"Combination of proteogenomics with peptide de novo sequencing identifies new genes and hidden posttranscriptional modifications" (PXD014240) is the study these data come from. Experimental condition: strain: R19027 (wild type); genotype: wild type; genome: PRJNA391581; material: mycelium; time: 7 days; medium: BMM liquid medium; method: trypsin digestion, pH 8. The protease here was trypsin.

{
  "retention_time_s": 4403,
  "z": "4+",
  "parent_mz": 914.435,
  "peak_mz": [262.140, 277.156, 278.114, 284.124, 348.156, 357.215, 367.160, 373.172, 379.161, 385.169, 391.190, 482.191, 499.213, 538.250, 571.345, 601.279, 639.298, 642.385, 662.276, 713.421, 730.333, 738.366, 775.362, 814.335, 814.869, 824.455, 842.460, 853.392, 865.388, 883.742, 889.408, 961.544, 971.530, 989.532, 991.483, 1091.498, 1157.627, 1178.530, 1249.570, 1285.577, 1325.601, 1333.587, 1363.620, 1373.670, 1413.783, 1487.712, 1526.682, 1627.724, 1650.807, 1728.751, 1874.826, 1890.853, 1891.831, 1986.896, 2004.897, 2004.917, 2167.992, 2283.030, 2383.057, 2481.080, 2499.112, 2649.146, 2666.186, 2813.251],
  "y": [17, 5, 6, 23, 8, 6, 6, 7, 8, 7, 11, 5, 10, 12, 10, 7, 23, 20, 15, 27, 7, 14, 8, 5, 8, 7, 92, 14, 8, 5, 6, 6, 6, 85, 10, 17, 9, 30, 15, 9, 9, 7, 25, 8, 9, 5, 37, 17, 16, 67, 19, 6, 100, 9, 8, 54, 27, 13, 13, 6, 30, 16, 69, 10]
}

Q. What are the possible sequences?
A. KIDTLAAEFPADTNYLYTTYNASTHDVTFEDK
ID confidence: very high, 99%
Runners-up: none

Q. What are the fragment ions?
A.
- y2, 262.140
- y4, 538.250
- y5, 639.298
- y6, 738.366
- y7, 853.392
- y9, 1091.498
- y10, 1178.530
- y11, 1249.570
- y12, 1363.620
- y13, 1526.682
- y14, 1627.724
- y15, 1728.751
- y16, 1891.831
- y17, 2004.917
- y18, 2167.992
- y20, 2383.057
- y23, 2666.186
- y23²⁺, 1333.587
- y23³⁺, 889.408
- y24, 2813.251
- b3, 357.215
- b5, 571.345
- b6, 642.385
- b7, 713.421
- b8, 842.460
- b9, 989.532
- b11, 1157.627
- b15, 1650.807
- y3-H2O, 373.172
- y16-NH3, 1874.826
- y17-H2O, 1986.896
- y21-NH3, 2481.080
- y23-NH3, 2649.146
- b8-H2O, 824.455
- b9-H2O, 971.530
- int(YL), 277.156
- int(NY), 278.114
- int(PAD), 284.124
- int(AEF), 348.156
- int(TNY), 379.161
- int(PADT), 385.169
- int(PADTN), 499.213
- int(PADTNY), 662.276